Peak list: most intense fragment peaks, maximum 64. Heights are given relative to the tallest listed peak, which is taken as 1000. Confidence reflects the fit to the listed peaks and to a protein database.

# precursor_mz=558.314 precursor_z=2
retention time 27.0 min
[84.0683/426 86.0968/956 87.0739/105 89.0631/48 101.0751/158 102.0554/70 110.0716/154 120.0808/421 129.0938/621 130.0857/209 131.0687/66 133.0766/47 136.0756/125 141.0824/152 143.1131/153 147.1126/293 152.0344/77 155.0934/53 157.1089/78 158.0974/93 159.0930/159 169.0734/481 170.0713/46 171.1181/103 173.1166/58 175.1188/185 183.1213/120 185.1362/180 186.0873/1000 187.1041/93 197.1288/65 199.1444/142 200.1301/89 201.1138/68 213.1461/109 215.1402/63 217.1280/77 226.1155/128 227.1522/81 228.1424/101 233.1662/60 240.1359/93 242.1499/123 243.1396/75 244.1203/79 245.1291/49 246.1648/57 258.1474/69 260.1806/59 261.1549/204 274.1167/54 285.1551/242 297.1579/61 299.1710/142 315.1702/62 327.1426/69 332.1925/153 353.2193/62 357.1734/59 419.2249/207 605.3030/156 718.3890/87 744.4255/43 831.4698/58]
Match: GQVLLWSANK (0.99)
Molecular formula: C51H82N14O14; Theoretical neutral mass: 1114.6135 Da; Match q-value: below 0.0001; Stretches of unproven order: G1-Q2
What each peak is:
- b2, 186.0873
- immonium L/I, 86.0968
- y1, 147.1126
- b3, 285.1551
- y1-17, 130.0857
- y4, 419.2249
- y2, 261.1549
- immonium W, 159.0930
- y5, 605.3030
- y3, 332.1925
- y6, 718.3890
- y7, 831.4698

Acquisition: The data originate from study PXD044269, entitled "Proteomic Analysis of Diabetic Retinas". Taxon: Mus musculus. Proteolysis was carried out with trypsin. Source instrument: LTQ Orbitrap Velos.